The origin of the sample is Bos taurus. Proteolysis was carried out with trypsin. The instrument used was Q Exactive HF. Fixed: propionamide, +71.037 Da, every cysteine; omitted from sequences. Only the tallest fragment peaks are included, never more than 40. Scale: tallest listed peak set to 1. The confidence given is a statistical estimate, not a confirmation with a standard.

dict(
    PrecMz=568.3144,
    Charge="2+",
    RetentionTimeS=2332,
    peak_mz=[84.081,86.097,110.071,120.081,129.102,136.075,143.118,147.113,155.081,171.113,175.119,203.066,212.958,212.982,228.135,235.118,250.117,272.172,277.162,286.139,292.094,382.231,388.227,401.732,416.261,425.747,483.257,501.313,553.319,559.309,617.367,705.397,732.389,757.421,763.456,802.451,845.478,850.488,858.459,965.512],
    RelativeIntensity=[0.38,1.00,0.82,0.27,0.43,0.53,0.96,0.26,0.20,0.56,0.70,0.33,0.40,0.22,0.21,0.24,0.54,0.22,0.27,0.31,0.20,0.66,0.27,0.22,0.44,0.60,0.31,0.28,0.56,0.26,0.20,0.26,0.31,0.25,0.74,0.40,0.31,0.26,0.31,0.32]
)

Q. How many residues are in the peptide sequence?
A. Residues: 11.

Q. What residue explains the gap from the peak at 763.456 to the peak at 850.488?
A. The step is 87.032; serine (S) has residue mass 87.032 and matches it.

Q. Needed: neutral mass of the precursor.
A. 1134.614 Da, from (m/z − 1.00728) × 2.

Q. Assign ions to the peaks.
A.
86.10	imm. L/I
143.12	a2+
110.07	imm. H
763.46	y7+
175.12	y1+
382.23	y7++
425.75	y8++
171.11	b2+
553.32	y5+
416.26	y4+
203.07	int DS
965.51	y9+
483.26	y9++
286.14	b3+
277.16	y5++
850.49	y8+
559.31	p-H2O++

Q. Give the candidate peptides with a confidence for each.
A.
1) GLDSPLHAVAR (confident)

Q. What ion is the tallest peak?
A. That peak, m/z 86.097, is imm. L/I: the immonium ion of leucine or isoleucine.

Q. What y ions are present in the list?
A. y1, y4, y5, y7, y8 and y9.